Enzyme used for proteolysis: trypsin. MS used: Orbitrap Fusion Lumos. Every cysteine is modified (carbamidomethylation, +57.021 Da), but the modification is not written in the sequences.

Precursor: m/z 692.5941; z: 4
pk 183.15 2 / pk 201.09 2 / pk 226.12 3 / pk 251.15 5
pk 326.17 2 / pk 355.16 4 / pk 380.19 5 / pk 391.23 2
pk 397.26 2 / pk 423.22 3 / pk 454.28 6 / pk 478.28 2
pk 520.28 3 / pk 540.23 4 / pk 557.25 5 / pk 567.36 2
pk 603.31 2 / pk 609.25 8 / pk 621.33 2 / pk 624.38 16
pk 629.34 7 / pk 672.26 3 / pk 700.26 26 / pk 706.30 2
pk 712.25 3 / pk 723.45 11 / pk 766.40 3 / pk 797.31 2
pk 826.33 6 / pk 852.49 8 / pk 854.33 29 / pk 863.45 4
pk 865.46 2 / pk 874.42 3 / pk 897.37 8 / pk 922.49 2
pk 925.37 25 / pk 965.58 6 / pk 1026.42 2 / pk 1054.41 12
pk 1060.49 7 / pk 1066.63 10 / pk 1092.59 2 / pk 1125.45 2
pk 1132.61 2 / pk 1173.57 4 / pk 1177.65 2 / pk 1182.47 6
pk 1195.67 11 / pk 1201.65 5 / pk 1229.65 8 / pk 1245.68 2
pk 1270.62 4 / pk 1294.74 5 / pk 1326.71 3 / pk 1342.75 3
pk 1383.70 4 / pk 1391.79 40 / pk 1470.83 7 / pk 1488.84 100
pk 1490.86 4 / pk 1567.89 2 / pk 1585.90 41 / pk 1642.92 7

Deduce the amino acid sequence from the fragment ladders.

The precursor ion (m/z 692.5941, charge 4+) has a neutral mass of 2766.347 Da.

y series, read from the C-terminus, starting from water plus a proton (19.018):
y? 397.26: +378.24 = an unresolved gap
y? 454.28: +57.02 = G
y? 567.36: +113.08 = L/I
y? 624.38: +57.02 = G
y? 723.45: +99.07 = V
y? 852.49: +129.04 = E
y? 965.58: +113.09 = L/I
y? 1066.63: +101.05 = T
y? 1195.67: +129.04 = E
y? 1294.74: +99.07 = V
y? 1391.79: +97.05 = P
y? 1488.84: +97.05 = P
y? 1585.90: +97.06 = P
y? 1642.92: +57.02 = G
Spacing between the final y ion and MH+: 1124.43 = an unresolved gap

b series from the N-terminal end, starting value H+ (1.007):
b2 251.15: +250.14 = maybe H + L/I; order not shown
b3 380.19: +129.04 = E
b4 540.23: +160.04 = C(+57.02)
b5 700.26: +160.03 = C(+57.02)
b6 797.31: +97.05 = P
b7 854.33: +57.02 = G
b8 925.37: +71.04 = A
b9 1054.41: +129.04 = E
b10 1125.45: +71.04 = A
b11 1182.47: +57.02 = G

Reading, N- to C-terminus: [gap 250.14]ECCPGAEAGPPPVETLEVGLG[gap 378.24] (unresolved stretches are given as masses). I and L are not distinguished.

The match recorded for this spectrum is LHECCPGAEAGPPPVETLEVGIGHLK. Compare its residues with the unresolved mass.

- LH: calculated 250.143, observed 250.14
- HLK: calculated 378.238, observed 378.24
Peptide mass: 2766.347 Da (calculated).

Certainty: confident, 99%
Assigned peaks:
m/z 201.09: internal-AE
m/z 226.12: internal-PGA
m/z 251.15: b(2)
m/z 326.17: internal-PVE
m/z 355.16: internal-PGAE
m/z 380.19: b(3)
m/z 391.23: internal-PPPV
m/z 397.26: y(3)
m/z 423.22: internal-PPVE
m/z 454.28: y(4)
m/z 520.28: internal-PPPVE
m/z 540.23: b(4)
m/z 567.36: y(5)
m/z 621.33: internal-PPPVET
m/z 624.38: y(6)
m/z 672.26: a(5)
m/z 700.26: b(5)
m/z 723.45: y(7)
m/z 797.31: b(6)
m/z 826.33: a(7)
m/z 852.49: y(8)
m/z 854.33: b(7)
m/z 874.42: b(25)(3+)
m/z 897.37: a(8)
m/z 925.37: b(8)
m/z 965.58: y(9)
m/z 1054.41: b(9)
m/z 1066.63: y(10)
m/z 1125.45: b(10)
m/z 1177.65: y(11)-18
m/z 1182.47: b(11)
m/z 1195.67: y(11)
m/z 1294.74: y(12)
m/z 1391.79: y(13)
m/z 1470.83: y(14)-18
m/z 1488.84: y(14)
m/z 1567.89: y(15)-18
m/z 1585.90: y(15)
m/z 1642.92: y(16)